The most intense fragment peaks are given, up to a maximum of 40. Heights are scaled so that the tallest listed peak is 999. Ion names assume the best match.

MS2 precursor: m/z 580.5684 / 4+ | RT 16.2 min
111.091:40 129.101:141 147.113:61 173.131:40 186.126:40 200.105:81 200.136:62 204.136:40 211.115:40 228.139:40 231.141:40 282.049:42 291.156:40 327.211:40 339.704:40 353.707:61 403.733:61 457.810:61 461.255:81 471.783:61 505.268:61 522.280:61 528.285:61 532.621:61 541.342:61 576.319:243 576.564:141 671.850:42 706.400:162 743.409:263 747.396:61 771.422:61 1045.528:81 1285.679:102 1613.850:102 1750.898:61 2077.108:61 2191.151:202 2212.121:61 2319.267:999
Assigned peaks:
- y9²⁺, 522.280
- y11 +LE, 1285.679
- y13²⁺ +SI, 743.409
- y14 +Q, 1613.850
- y15 +H, 1750.898
- y18 +VQV, 2077.108
- y19 +N, 2191.151
- b6, 706.400
- b6²⁺, 353.707
- b8²⁺ +QS, 461.255
- precursor-NH3⁴⁺, 576.319
Candidates: {"KNVQVHQSILEAQAAELRER": "90%"}
Modifications: none; Elemental formula: C98H167N33O32; Precursor mass error: -0.4 ppm; Intensity explained: 34%; Backbone bonds with an ion: 8 of 19; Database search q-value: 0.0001; Observed mass: 2318.244 Da

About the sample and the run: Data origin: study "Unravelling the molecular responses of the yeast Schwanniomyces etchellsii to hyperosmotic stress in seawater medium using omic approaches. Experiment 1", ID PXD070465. Recorded for this sample: organism: Schwanniomyces etchellsii; strain: CECT 11406; material: yeast cells. Digestion enzyme: trypsin. Run on TripleTOF 6600+.